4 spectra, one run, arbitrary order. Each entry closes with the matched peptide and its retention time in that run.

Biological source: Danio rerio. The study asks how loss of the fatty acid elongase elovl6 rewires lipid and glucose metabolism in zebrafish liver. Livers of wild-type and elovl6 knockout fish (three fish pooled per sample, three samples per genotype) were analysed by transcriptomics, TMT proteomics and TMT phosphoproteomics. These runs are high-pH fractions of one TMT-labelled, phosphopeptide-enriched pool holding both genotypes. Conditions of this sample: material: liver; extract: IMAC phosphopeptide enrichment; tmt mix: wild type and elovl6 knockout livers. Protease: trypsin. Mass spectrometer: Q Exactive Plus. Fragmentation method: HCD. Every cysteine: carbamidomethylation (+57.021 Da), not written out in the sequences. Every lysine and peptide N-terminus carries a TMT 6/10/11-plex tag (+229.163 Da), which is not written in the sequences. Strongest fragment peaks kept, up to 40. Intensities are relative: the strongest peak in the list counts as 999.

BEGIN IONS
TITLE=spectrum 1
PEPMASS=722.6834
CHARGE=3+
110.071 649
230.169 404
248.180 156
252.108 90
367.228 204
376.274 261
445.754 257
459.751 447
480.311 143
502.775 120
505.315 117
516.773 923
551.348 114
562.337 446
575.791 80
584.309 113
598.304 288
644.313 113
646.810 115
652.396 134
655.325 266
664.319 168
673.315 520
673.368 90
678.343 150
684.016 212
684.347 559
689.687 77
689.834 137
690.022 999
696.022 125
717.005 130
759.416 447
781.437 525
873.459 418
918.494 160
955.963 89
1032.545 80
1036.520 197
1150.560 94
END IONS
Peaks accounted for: [(376.274, "y_1"), (505.315, "y_2"), (562.337, "y_3"), (367.228, "b_1"), (480.311, "b_2"), (551.348, "b_3"), (652.396, "b_4"), (781.437, "b_5"), (918.494, "b_6"), (459.751, "b_6 2+"), (1032.545, "b_7"), (516.773, "b_7 2+"), (598.304, "b_8 2+"), (655.325, "b_9 2+"), (673.368, "y_4-NH3"), (759.416, "y_5-H3PO4"), (873.459, "y_6-H3PO4"), (1036.520, "y_7-H3PO4"), (1150.560, "y_8-H3PO4"), (575.791, "y_8-H3PO4 2+"), (644.313, "y_9-H3PO4 2+"), (646.810, "b_9-NH3 2+"), (689.834, "b_10-H3PO4 2+"), (690.022, "p-H3PO4 3+"), (717.005, "p-NH3 3+"), (252.108, "HN internal"), (110.071, "immonium H"), (230.169, "intact tag")]
Top hit: HLATEHNYNS[Phospho]QGEK
Assignment confidence: 99%
Recorded at 17.0 min

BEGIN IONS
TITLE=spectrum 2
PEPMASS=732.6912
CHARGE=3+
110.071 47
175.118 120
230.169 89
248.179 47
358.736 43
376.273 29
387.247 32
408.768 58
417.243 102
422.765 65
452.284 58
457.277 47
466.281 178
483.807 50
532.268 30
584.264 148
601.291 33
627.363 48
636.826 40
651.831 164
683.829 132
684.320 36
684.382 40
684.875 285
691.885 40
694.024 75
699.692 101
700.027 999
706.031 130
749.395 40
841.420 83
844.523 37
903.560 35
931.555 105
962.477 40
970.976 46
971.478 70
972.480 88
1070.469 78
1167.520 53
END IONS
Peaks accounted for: [(175.118, "y_1"), (417.243, "y_3"), (532.268, "y_4"), (358.736, "b_2 2+"), (387.247, "b_3 2+"), (844.523, "b_4"), (422.765, "b_4 2+"), (931.555, "b_5"), (466.281, "b_5 2+"), (627.363, "b_8 2+"), (691.885, "b_9 2+"), (749.395, "b_10 2+"), (601.291, "y_5-H3PO4"), (1070.469, "y_9-H3PO4"), (1167.520, "y_10-H3PO4"), (584.264, "y_10-H3PO4 2+"), (457.277, "b_5-H2O 2+"), (841.420, "b_12-H3PO4 2+"), (962.477, "b_14-H3PO4 2+"), (903.560, "a_5"), (700.027, "p-H3PO4 3+"), (230.169, "intact tag")]
Top hit: KEGASPPQEDS[Phospho]DLER
Assignment confidence: 99%
Recorded at 21.4 min

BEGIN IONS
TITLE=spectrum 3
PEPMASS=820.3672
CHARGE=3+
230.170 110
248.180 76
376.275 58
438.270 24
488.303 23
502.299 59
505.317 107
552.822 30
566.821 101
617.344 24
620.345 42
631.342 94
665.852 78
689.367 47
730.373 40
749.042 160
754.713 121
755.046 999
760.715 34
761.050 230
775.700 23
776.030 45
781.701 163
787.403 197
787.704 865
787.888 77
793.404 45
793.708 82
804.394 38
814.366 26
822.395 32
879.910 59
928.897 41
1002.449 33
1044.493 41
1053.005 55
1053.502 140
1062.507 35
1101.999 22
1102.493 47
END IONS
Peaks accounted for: [(376.275, "y_1"), (505.317, "y_2"), (620.345, "y_3"), (438.270, "b_4 2+"), (502.299, "b_5 2+"), (566.821, "b_6 2+"), (631.342, "b_7 2+"), (689.367, "y_4-H3PO4"), (804.394, "y_5-H3PO4"), (665.852, "b_8-H3PO4 2+"), (730.373, "b_9-H3PO4 2+"), (787.888, "b_10-H3PO4 2+"), (928.897, "b_12-H3PO4 2+"), (787.704, "p-H3PO4 3+"), (814.366, "p-H2O 3+"), (230.170, "intact tag")]
Top hit: SKNSQEES[Phospho]EDS[Phospho]DEK
Assignment confidence: 99%
Recorded at 17.6 min

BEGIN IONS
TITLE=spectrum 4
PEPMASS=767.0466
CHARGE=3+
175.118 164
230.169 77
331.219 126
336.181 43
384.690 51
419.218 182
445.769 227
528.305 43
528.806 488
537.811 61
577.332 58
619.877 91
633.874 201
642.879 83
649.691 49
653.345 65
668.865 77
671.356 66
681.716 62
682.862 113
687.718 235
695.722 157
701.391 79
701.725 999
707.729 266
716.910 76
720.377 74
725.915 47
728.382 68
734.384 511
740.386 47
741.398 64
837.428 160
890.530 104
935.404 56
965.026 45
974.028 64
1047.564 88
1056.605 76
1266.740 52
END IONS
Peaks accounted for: [(175.118, "y_1"), (331.219, "y_2"), (671.356, "y_6"), (336.181, "y_6 2+"), (935.404, "y_8"), (890.530, "b_4"), (445.769, "b_4 2+"), (682.862, "b_8 2+"), (653.345, "y_6-H2O"), (837.428, "y_8-H3PO4"), (419.218, "y_8-H3PO4 2+"), (1047.564, "y_10-H3PO4"), (1056.605, "b_6-H3PO4"), (528.806, "b_6-H3PO4 2+"), (577.332, "b_7-H3PO4 2+"), (1266.740, "b_8-H3PO4"), (633.874, "b_8-H3PO4 2+"), (734.384, "p-H3PO4 3+"), (230.169, "intact tag")]
Top hit: SSKEPS[Phospho]PIPS[Phospho]PGADRR
Assignment confidence: 99%
Recorded at 22.2 min